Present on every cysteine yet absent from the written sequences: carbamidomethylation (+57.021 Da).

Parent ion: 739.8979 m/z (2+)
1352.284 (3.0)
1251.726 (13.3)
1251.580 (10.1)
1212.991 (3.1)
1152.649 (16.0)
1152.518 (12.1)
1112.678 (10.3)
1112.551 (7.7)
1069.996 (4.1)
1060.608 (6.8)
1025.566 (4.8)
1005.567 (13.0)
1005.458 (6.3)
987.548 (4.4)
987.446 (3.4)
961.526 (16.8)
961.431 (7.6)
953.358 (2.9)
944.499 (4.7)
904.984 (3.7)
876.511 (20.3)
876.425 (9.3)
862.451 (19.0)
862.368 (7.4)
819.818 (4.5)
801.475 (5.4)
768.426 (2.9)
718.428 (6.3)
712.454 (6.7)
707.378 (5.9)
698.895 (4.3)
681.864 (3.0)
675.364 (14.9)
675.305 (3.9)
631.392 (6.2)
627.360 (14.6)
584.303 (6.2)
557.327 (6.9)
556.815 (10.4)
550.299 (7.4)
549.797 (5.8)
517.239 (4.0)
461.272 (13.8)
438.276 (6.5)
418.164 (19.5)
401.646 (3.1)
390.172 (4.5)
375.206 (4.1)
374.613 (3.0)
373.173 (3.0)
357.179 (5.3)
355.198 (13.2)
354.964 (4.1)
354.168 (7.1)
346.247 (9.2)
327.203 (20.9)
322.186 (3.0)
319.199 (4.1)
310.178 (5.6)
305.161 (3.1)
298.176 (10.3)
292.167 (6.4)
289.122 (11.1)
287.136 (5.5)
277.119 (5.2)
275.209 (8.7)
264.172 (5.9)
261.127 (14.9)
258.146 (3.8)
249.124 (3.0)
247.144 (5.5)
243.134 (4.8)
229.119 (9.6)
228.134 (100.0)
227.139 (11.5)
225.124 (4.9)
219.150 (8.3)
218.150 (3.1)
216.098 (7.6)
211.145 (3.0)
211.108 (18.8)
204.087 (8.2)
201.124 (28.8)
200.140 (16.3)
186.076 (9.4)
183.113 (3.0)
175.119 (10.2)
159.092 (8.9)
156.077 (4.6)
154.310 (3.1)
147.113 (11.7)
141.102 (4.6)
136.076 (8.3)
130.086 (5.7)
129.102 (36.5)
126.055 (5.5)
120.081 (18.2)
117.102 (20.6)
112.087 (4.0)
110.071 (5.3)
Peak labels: 120.081 is Imm-F | 129.102 is y1-18 | 130.086 is y1-17 | 147.113 is y1 | 200.140 is a2 | 211.108 is b2-17 | 228.134 is b2 | 258.146 is int. SGI | 275.209 is y2 | 310.178 is b3-17 | 327.203 is b3 | 346.247 is y3 | 357.179 is int. GIDA | 373.173 is int. SGID | 461.272 is y4 | 557.327 is y5-17
Suggested sequence: VQVFEGTSGIDAKK
Certainty: 90%
Competing matches: -
Modifications: none; Mass error: +2.4 ppm; Precursor neutral mass: 1477.781 Da; Stretches of unproven order: V1-Q2, F4-I10

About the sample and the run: The sample comes from Homo sapiens. Conditions of this sample: clinical group: histologically normal; time: adult; material: frontal cortex; extract: basic reversed-phase peptide fractionation; method: basic reversed-phase fractionation, LTQ Orbitrap Elite; fraction: 16. Fragmentation was carried out by HCD.